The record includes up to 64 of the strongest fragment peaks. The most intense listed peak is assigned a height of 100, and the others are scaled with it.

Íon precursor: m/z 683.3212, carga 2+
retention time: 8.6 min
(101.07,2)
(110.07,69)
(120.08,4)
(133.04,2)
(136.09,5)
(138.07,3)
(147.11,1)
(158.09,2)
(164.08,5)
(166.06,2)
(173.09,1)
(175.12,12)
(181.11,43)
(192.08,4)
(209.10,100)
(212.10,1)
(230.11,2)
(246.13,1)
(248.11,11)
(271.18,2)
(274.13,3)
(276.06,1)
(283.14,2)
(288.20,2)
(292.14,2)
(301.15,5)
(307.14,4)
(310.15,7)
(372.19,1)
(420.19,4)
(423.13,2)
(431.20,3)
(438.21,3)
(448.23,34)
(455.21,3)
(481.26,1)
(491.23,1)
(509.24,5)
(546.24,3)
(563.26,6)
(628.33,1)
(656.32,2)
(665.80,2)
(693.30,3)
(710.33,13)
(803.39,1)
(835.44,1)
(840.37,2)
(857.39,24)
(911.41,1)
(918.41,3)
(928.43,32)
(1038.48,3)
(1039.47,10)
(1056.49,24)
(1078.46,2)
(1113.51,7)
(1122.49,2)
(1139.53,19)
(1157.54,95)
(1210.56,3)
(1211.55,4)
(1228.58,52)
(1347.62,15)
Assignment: HATQAFFDC[Carbamidomethyl]LR
Assignment confidence: firm, 99%
Modifications: carbamidomethylation on C9
Molecular formula: C60H88N18O17S
Share of listed intensity explained: 89%
Neutral mass: 1364.628 Da
Order taken from the database: none
Labelled peaks: 175.12 y1 +R, 288.20 y2 +L, 448.23 y3 +C[Carbamidomethyl], 563.26 y4 +D, 710.33 y5 +F, 857.39 y6 +F, 928.43 y7 +A, 1056.49 y8 +Q, 1157.54 y9 +T, 1228.58 y10 +A, 209.10 b2 +HA, 310.15 b3 +T, 438.21 b4 +Q, 509.24 b5 +A, 656.32 b6 +F, 803.39 b7 +F, 918.41 b8 +D, 158.09 y1-NH3, 271.18 y2-NH3, 431.20 y3-NH3, 546.24 y4-NH3, 693.30 y5-NH3, 840.37 y6-NH3, 911.41 y7-NH3, 1038.48 y8-H2O, 1039.47 y8-NH3, 1139.53 y9-H2O, 1210.56 y10-H2O, 1211.55 y10-NH3, 292.14 b3-H2O, 420.19 b4-H2O, 491.23 b5-H2O, 181.11 a2, 173.09 int(AT), 212.10 int(TQ-H2O), 230.11 int(TQ), 276.06 int(DC[Carbamidomethyl]), 283.14 int(ATQ-H2O), 301.15 int(ATQ), 372.19 int(ATQA), 423.13 int(FDC[Carbamidomethyl]), 101.07 Imm-Q, 110.07 Imm-H, 120.08 Imm-F, 133.04 Imm-C(cam)

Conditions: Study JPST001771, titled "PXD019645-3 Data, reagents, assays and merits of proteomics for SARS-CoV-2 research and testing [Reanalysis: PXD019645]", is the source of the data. Experimental condition: material: cells. Digestion was done with trypsin. Instrument of acquisition: Orbitrap Fusion Lumos.